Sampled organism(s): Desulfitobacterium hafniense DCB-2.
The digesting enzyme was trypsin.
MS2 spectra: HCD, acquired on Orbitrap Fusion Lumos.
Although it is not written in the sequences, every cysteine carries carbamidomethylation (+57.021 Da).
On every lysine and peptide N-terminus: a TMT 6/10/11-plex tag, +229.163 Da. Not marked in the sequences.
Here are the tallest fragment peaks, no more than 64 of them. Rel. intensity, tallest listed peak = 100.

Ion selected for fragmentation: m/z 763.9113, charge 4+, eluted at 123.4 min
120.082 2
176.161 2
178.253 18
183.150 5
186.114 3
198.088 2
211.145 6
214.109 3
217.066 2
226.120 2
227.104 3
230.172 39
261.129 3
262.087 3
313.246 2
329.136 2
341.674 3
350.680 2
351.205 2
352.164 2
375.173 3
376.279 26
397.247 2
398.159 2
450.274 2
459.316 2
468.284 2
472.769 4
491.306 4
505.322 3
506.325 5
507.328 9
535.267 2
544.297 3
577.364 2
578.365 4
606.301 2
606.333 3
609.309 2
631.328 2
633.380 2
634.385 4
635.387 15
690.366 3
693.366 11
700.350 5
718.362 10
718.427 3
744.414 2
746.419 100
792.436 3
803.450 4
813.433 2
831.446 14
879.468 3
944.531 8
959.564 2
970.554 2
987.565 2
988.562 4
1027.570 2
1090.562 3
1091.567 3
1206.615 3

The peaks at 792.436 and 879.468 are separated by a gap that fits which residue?
The distance between the peaks is 87.032, which fits the residue mass of serine (S), 87.032.

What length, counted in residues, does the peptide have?
Length: 24 residues.

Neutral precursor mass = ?
Neutral mass = 4 × (m/z − 1.00728) = 3051.616 Da.

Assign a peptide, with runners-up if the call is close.
GEQSSIIM(ox)NIPLVSAIM(ox)QSVSDDK
Est. probability: 99%
Close rivals: n/a

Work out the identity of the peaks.
230.172 [cleaved tag]; 376.279 [y1]; 831.446 [b6]; 693.366 [y4]; 718.362 [b5]; 944.531 [b7]; 700.350 [b5-H2O]; 803.450 [a6]; 491.306 [y2]; 879.468 [y6]; 1091.567 [b8]; 1090.562 [y8-CH4SO]; 606.333 [y3]; 375.173 [int IM(ox)N]; 792.436 [y5]; 544.297 [b3]; 690.366 [a5]; 468.284 [int PLVSA]; 397.247 [int PLVS]; 813.433 [b6-H2O]; 1027.570 [b8-CH4SO]; 631.328 [b4]

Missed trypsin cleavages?
No.

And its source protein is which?
IMP dehydrogenase (Dhaf_3214, B8G1I1), residues 43 to 66.

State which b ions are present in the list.
b3, b4, b5, b6, b7 and b8.

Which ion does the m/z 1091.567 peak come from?
m/z 1091.567 is due to b8, that is, the first 8 residues (GEQSSIIM), charge 1+.